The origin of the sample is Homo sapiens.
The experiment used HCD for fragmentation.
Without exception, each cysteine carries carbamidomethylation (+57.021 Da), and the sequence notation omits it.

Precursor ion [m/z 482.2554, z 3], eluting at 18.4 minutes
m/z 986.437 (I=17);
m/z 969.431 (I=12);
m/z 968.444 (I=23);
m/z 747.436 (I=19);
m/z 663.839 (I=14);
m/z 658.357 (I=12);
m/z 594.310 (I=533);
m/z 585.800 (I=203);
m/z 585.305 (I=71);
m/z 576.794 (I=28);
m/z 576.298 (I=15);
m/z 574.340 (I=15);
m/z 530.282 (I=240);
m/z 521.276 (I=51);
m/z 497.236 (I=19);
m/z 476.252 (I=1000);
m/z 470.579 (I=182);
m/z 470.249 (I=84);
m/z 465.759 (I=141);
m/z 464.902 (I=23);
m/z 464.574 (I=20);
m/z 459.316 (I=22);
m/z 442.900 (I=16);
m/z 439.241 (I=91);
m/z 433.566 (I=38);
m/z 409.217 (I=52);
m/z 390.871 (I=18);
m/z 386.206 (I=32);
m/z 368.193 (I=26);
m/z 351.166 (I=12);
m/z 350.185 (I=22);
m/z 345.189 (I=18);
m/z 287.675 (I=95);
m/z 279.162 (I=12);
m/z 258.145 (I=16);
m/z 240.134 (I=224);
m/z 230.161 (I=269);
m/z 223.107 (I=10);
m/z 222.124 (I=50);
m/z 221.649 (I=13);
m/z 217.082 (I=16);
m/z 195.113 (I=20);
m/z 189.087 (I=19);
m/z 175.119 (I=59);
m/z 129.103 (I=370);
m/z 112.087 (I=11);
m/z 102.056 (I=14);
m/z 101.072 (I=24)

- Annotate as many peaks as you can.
  101.072	imm Q
102.056	a(1)
112.087	imm R-17
175.119	y(1)
221.649	y(3)-17^2
230.161	y(3)^2
240.134	b(2)-18
258.145	b(2)
279.162	y(4)-17^2
287.675	y(4)^2
345.189	y(5)^2
368.193	b(3)-18
386.206	b(3)
409.217	y(6)^2
439.241	y(10)^3
459.316	y(3)
465.759	y(7)^2
476.252	precursor-18^3
497.236	b(4)-18
521.276	y(8)-18^2
530.282	y(8)^2
574.340	y(4)
585.305	y(9)-18^2
585.800	y(9)-17^2
594.310	y(9)^2
658.357	y(10)^2
986.437	b(8)

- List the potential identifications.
  EKQELQDDKRR [very high]